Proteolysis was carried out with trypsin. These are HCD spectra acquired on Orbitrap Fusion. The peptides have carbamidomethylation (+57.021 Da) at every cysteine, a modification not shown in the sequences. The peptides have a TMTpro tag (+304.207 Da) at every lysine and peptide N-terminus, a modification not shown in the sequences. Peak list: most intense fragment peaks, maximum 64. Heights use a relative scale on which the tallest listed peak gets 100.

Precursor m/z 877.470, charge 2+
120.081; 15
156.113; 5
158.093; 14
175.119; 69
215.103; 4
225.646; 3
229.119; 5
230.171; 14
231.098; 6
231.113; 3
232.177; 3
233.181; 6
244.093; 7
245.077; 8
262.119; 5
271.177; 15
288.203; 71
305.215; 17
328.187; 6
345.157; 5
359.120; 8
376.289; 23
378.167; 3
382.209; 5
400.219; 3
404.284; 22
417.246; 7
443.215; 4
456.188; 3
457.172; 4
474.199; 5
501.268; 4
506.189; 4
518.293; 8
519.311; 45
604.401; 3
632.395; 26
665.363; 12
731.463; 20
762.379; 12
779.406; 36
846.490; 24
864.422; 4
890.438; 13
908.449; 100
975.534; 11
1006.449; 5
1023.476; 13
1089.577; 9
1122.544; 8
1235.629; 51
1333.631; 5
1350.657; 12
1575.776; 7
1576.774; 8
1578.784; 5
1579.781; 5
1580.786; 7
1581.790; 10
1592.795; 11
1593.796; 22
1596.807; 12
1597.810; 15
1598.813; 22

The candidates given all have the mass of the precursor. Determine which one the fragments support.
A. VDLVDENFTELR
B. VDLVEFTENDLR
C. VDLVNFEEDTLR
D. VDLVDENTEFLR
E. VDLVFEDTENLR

A, VDLVDENFTELR. Compare the matched b and y ions: 18 for A, 10 for B, 10 for C, 16 for D and 10 for E.

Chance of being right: 0.99
Ions assigned:
- y7, 908.449
- y2, 288.203
- y1, 175.119
- y10, 1235.629
- b2, 519.311
- y6, 779.406
- b3, 632.395
- b5, 846.490
- a1, 376.289
- b1, 404.284
- b4, 731.463
- whole tag, 305.215
- imm F, 120.081
- y2-NH3, 271.177
- y1-NH3, 158.093
- y8, 1023.476
- y7-H2O, 890.438
- y11, 1350.657
- y6-NH3, 762.379
- y5, 665.363
- b6, 975.534
- b7, 1089.577
- internal DE, 245.077
- y9, 1122.544
- internal DEN, 359.120
- y4, 518.293
- y3, 417.246
- internal EN, 244.093
- internal TE, 231.098
- internal DLV, 328.187
- internal DL, 229.119
- internal NF, 262.119
- y8-NH3, 1006.449
- y11-NH3, 1333.631
- internal VD, 215.103
- internal DLVD, 443.215
- y4-NH3, 501.268
- internal DENF, 506.189
- internal FTE, 378.167
- y3-NH3, 400.219
- a3, 604.401